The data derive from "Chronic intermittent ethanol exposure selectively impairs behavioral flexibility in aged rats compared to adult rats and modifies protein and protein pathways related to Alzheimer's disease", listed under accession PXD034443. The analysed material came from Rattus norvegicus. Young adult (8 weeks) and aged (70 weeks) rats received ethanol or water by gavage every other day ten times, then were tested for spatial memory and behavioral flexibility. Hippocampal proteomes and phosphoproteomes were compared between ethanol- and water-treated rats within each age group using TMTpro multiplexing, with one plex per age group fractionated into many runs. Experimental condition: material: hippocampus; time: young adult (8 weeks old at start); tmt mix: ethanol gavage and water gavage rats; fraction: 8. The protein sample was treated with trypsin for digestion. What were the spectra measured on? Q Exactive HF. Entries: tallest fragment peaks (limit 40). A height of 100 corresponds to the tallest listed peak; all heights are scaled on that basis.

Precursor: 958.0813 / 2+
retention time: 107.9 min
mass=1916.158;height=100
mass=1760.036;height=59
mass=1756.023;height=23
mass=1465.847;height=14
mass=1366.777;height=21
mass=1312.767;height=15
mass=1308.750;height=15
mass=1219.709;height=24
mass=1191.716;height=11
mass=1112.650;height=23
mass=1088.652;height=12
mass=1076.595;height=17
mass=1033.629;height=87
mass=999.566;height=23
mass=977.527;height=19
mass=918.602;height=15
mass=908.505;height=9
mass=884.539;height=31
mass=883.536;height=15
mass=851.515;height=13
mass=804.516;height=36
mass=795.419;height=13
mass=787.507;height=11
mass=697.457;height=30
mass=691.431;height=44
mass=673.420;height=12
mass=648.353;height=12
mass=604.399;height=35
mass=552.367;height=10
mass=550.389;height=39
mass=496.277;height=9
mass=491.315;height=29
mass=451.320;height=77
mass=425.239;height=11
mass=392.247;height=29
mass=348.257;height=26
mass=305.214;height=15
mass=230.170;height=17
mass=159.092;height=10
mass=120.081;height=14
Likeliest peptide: (+304.21)-SVLSILDWFVK(+304.21)
Certainty: 0.99
PTMs: a TMTpro tag on the N-terminus and a TMTpro tag on K11
Share of listed intensity explained: 38%
Order not shown by the fragments: L6-D7
Matched peaks: Imm-F = 120.081 | Imm-W = 159.092 | tag ion = 305.214 | b1 = 392.247 | y1 = 451.320 | b2 = 491.315 | y2 = 550.389 | b3 = 604.399 | b4-H2O = 673.420 | b4 = 691.431 | y3 = 697.457 | b5 = 804.516 | y4 = 883.536